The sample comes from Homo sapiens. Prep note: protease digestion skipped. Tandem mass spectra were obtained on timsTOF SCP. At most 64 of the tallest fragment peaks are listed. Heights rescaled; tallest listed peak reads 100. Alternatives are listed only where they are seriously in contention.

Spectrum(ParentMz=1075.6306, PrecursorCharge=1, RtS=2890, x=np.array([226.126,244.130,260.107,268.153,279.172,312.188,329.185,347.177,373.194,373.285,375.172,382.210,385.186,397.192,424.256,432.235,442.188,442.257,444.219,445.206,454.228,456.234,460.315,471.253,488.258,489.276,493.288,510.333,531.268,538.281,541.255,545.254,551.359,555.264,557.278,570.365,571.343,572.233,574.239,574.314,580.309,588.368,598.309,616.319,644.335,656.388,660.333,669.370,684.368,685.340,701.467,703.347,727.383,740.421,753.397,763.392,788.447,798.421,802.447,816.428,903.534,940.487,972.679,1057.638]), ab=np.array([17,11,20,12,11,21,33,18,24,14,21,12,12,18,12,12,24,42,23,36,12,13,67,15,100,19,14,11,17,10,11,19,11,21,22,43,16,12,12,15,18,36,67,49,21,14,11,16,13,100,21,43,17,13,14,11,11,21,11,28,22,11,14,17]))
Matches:
* ATAMLQSLLK (99%)
PTMs: none
Precursor error: +11.7 ppm
Precursor neutral mass: 1074.623 Da
Stretches of unproven order: A1-T2, L9-K10
Peak assignments: b3+ = 244.130, int LQS = 329.185, a4+ = 347.177, int MLQ = 373.194, y3+ = 373.285, b4+ = 375.172, y4+ = 460.315, b5+ = 488.258, y5-H2O+ = 570.365, y5-NH3+ = 571.343, y5+ = 588.368, b6-H2O+ = 598.309, b6+ = 616.319, b7-H2O+ = 685.340, y6+ = 701.467, b7+ = 703.347, a8+ = 788.447, b8-H2O+ = 798.421, b8+ = 816.428, y8+ = 903.534, parent-H2O+ = 1057.638